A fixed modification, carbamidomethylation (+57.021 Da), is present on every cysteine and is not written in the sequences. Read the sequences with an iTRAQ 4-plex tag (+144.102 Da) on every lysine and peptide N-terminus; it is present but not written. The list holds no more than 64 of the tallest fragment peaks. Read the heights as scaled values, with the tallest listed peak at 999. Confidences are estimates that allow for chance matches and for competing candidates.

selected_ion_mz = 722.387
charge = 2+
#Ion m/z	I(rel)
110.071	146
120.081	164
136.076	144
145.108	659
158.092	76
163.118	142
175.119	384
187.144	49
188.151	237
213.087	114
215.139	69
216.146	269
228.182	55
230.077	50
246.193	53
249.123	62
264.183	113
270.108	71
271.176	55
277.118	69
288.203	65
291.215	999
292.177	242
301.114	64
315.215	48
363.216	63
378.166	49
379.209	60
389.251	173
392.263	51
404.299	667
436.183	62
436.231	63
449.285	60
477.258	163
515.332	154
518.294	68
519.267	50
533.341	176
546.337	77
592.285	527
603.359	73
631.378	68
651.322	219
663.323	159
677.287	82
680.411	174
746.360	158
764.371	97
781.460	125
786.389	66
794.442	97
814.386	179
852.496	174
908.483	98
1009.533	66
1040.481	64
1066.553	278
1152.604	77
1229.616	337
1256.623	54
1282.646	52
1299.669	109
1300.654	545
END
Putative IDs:
  FANDATFEIK (0.99)
PTMs: only the fixed ones
Formula: C61[13C]6H102N14[15N]2O19
Calculated mass: 1442.7649 Da
Explained intensity: 51%
Bonds covered: 9 of 9
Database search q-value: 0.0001
Protein: Pyruvate dehydrogenase E1 component subunit alpha, somatic form, mitochondrial (Pdha1, P35486)
Location: 30-39
Taxon: Mus musculus
Peptide ends: one end was not made by the enzyme
Residues whose order the peaks leave open: none
Peak labels: F immonium at 120.081, tag ion at 145.108, int ND at 230.077, int TF at 249.123, a1 at 264.183, int FE at 277.118, y1 at 291.215, b1 at 292.177, int AND at 301.114, b2 at 363.216, int TFE at 378.166, y2 at 404.299, b3 at 477.258, y3-H2O at 515.332, y3 at 533.341, b4 at 592.285, b5 at 663.323, y4 at 680.411, b6-H2O at 746.360, b6 at 764.371, y5 at 781.460, y6 at 852.496, b8 at 1040.481, y9 at 1152.604

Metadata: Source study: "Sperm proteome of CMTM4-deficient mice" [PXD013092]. Organism: Mus musculus. Conditions of this sample: material: sperm; itraq mix: Cmtm4 knockout and wild type. Digestion protease: trypsin. The mass spectrometer was Q Exactive.